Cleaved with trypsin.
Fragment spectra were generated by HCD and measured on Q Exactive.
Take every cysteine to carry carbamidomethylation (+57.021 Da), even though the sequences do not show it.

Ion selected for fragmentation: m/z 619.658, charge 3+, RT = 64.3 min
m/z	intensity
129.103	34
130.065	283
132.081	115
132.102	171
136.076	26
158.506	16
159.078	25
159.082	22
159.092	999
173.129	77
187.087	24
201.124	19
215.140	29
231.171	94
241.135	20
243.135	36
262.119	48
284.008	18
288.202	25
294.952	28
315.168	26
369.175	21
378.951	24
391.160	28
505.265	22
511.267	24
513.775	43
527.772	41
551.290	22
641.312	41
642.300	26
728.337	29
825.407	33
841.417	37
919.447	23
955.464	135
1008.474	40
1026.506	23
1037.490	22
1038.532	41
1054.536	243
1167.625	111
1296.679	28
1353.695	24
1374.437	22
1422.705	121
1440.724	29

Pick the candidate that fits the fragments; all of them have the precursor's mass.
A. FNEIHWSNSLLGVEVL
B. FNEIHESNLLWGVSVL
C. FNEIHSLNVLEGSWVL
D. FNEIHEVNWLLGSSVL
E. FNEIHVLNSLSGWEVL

The peptide is FNEIHSLNVLEGSWVL (C). Ion types: b and y; matched: 6 for A, 6 for B, 14 for C, 6 for D and 9 for E.

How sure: 0.99
Peak identities:
132.102 y1
159.092 W immonium
173.129 int. SL-CO
201.124 int. SL
215.140 int. EI-CO
231.171 y2
243.135 int. EI
262.119 b2
315.168 int. SLN
391.160 b3
527.772 b9++
641.312 b5
728.337 b6
841.417 b7
955.464 b8
1037.490 b9-NH3
1054.536 b9
1167.625 b10
1296.679 b11
1353.695 b12
1422.705 b13-H2O
1440.724 b13